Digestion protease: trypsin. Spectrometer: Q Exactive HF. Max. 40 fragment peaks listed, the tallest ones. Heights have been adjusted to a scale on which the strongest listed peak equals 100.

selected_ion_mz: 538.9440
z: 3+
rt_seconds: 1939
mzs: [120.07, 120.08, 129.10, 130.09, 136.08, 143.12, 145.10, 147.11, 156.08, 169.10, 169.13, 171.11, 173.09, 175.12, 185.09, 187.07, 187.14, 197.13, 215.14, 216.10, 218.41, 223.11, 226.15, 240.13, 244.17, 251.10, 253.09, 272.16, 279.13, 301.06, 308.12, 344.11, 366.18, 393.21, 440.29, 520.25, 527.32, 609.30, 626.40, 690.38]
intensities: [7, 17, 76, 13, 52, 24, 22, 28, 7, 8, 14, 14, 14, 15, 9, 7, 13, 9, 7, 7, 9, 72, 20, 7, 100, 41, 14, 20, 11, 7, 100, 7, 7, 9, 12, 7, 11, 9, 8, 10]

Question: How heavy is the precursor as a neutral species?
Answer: 1613.810 Da, found by subtracting 1.00728 from the m/z and multiplying the difference by 3.

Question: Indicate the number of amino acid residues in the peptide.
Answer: Length: 15 residues.

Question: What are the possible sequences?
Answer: {"ATIDHATSQYSPVPK": "99%"}

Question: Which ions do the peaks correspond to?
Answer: 129.10 y1-H2O+, 130.09 y1-NH3+, 136.08 Y immonium, 145.10 a2+, 147.11 y1+, 173.09 b2+, 226.15 y2-H2O+, 244.17 y2+, 366.18 internal-IDH, 440.29 y4+, 520.25 b5-H2O+, 527.32 y5+, 609.30 b6+, 690.38 y6+